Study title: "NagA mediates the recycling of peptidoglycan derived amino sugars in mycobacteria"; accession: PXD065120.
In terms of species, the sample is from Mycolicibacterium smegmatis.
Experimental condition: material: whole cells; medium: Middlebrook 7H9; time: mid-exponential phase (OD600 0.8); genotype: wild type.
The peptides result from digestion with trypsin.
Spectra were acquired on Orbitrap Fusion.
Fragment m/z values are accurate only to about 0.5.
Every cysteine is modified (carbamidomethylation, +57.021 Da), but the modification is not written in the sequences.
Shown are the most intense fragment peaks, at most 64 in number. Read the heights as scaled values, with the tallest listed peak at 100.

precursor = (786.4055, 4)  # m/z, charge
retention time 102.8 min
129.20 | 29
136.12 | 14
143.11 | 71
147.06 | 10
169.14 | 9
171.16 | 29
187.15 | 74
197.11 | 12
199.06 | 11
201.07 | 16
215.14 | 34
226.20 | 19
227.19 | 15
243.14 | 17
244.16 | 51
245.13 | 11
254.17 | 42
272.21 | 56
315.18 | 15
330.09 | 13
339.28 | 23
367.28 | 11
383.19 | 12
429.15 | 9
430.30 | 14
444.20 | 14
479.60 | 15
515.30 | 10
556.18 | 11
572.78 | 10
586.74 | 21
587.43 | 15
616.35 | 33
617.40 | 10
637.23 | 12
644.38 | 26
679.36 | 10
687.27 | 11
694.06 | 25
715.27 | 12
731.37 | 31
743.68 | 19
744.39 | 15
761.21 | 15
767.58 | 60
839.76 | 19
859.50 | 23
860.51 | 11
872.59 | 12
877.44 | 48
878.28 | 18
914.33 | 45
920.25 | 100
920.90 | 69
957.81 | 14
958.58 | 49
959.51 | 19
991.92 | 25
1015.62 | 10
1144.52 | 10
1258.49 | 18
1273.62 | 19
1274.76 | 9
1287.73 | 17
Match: GLTIELTDERVTAEEVVDDVVKDTAEAPK, 0.99
Modified residues: none
Elemental formula: C134H224N34O52
Mass error: +0.0 ppm
Matched intensity: 49%
Bond coverage: 18 of 28
From protein: DNA gyrase subunit B (gyrB, A0QNE0)
Position in protein: 203-231
Observed mass: 3141.593 Da
Annotation: a2 = 143.11, y1 = 147.06, b2 = 171.16, y2-H2O = 226.20, y2 = 244.16, b3-H2O = 254.17, b3 = 272.21, y3 = 315.18, b4-H2O = 367.28, y8 2+ = 430.30, y4 = 444.20, y5 = 515.30, y6 = 616.35, y6 M+1 = 617.40, y12 2+ = 644.38, y13 2+ = 694.06, y7 = 731.37, y14 2+ = 743.68, y21 3+ = 767.58, y23 3+ = 839.76, y8 = 859.50, y8 M+1 = 860.51, y16 2+ = 872.59, y24 3+ = 877.44, y9 = 958.58, y9 M+1 = 959.51, y12 = 1287.73